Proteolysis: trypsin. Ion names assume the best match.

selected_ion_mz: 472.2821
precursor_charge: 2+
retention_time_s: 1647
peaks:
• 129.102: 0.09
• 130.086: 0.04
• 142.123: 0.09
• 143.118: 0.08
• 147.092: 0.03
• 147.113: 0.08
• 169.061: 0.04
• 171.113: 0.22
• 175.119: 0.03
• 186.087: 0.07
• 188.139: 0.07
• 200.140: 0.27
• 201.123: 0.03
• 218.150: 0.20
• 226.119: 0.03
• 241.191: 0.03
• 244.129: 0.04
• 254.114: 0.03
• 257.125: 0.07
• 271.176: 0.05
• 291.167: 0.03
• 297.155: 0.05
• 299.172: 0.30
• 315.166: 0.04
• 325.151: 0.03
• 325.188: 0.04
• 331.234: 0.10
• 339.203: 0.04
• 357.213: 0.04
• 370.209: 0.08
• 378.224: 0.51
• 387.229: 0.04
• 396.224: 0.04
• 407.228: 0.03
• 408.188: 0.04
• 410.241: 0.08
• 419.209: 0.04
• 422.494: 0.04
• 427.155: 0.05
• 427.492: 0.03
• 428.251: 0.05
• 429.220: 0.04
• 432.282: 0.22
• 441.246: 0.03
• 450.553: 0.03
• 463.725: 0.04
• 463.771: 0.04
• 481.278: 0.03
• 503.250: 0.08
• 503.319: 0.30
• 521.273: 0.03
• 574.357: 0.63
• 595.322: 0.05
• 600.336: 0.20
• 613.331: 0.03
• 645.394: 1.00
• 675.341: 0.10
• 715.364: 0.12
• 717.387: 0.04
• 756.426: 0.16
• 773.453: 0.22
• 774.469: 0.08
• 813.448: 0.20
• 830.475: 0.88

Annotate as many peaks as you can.
129.10: y1-H2O, 130.09: y1-NH3, 143.12: a2, 147.11: y1, 171.11: b2, 186.09: internal GQ, 200.14: y2-H2O, 201.12: y2-NH3, 218.15: y2, 226.12: internal AAT-H2O, 244.13: internal AAT, 257.13: internal GQA, 271.18: a3, 299.17: b3, 315.17: internal AAAT, 331.23: y3, 357.21: internal AATI, 370.21: b4, 378.22: y8-H2O(2+), 387.23: y8(2+), 407.23: y9-NH3(2+), 432.28: y4, 441.25: b5, 463.77: precursor-NH3(2+), 503.32: y5, 574.36: y6, 595.32: b7-H2O, 613.33: b7, 645.39: y7, 756.43: y8-NH3, 773.45: y8, 813.45: y9-NH3, 830.48: y9

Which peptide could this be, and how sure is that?
LGQAAATIAK
Confidence: confident, 99%

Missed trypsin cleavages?
No.

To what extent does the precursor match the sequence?
Theoretical m/z = 472.2822, thus error = -0.2 ppm.

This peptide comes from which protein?
Histidinol dehydrogenase (hisD, Q3ZXL7), residues 411 to 420.